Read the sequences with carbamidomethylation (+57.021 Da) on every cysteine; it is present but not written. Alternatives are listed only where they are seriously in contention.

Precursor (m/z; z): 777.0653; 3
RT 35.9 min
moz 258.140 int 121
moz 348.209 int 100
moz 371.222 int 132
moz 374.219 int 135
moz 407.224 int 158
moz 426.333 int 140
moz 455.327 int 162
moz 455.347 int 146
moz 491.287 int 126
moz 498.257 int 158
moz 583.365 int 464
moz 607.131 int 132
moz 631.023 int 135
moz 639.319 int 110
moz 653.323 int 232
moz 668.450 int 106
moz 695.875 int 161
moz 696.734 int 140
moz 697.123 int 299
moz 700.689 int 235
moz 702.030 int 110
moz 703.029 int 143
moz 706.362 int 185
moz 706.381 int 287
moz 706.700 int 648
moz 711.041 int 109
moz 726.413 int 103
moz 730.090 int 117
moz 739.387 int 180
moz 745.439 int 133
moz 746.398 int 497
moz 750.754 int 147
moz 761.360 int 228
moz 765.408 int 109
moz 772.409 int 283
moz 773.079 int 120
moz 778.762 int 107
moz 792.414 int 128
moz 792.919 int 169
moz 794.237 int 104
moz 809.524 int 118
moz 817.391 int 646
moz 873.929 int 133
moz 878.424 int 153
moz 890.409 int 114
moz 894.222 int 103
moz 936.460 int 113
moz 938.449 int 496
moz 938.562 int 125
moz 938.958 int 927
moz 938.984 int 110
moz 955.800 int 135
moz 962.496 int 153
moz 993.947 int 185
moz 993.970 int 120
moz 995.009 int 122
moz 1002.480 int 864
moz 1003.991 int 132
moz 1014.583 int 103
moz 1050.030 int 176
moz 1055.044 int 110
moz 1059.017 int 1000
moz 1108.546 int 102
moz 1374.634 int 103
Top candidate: LVLQEILESEEKGDPNKPSGF
Match probability: 99%
Next best: none found
Mass error: -4.6 ppm; Protein: PDZ and LIM domain protein 1 (PDLIM1, O00151); Location: 217-237; Protein's organism: Homo sapiens; Stretches of unproven order: S9-K12, G13-D14, P15-F21
Peak assignments: y7 746.398, y15++ 817.391, y16++ 873.929, y17++ 938.449, y18++ 1002.480, y19++ 1059.017, y19+++ 706.362, y20++ 1108.546, b5 583.365, b7 809.524, b8 938.562, b12++ 706.381, b14++ 792.414, y13-NH3 1374.634, y18-NH3++ 993.970, y19-H2O++ 1050.030, b13-NH3++ 726.413, b14++ M+1 792.919, y17++ M+1 938.958

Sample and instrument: The biological material was derived from Homo sapiens. Recorded for this sample: material: neural retina; clinical group: healthy (no visual impairment). The digest was prepared with chymotrypsin. Mass spectrometer: timsTOF Pro 2.